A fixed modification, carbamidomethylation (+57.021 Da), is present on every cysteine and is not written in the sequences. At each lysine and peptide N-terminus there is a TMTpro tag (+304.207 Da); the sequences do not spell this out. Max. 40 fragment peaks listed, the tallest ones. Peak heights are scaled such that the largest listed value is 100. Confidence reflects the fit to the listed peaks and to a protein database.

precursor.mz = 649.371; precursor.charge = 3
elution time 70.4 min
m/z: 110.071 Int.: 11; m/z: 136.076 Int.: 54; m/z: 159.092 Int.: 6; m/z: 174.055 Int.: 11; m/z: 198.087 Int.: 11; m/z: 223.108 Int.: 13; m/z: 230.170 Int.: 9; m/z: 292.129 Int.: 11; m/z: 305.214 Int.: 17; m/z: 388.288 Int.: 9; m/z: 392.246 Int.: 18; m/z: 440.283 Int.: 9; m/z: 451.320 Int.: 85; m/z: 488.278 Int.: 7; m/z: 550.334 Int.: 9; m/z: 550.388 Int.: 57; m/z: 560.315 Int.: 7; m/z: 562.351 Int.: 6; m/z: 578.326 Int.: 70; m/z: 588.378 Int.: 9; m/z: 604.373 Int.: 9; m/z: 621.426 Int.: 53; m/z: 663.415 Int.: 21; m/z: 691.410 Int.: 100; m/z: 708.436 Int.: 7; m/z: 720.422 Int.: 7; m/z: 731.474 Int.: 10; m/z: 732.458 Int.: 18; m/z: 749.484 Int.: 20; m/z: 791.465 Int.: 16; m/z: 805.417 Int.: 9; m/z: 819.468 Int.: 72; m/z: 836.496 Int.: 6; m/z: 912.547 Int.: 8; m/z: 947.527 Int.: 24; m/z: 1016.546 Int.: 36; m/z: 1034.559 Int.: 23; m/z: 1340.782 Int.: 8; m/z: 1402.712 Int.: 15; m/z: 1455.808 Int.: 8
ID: SWLQQSYQAVK (very high)
Modified residues: only the fixed ones
Monoisotopic mass: 1945.0918 Da
Bond coverage: 10 of 10
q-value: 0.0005
Protein's organism: Rattus norvegicus
Measured neutral mass: 1945.091 Da
Order not fixed by the main ion series: none
Labelled peaks: imm(Y) at 136.076, imm(W) at 159.092, int YQ at 292.129, whole tag at 305.214, b1 at 392.246, y1 at 451.320, a2 at 550.334, y2 at 550.388, b2-H2O at 560.315, b2 at 578.326, y3 at 621.426, a3 at 663.415, b3 at 691.410, y4-H2O at 731.474, y4-NH3 at 732.458, y4 at 749.484, b4 at 819.468, y5 at 912.547, b5 at 947.527, b6-H2O at 1016.546, b6 at 1034.559

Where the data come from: The sample was prepared from Rattus norvegicus. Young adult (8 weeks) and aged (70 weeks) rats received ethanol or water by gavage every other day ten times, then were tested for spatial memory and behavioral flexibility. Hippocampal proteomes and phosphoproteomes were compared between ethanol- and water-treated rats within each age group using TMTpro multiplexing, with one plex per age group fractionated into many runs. Experimental condition: material: hippocampus; time: aged (70 weeks old at start); tmt mix: ethanol gavage and water gavage rats; fraction: 5. The protease here was trypsin. Source instrument: Q Exactive HF.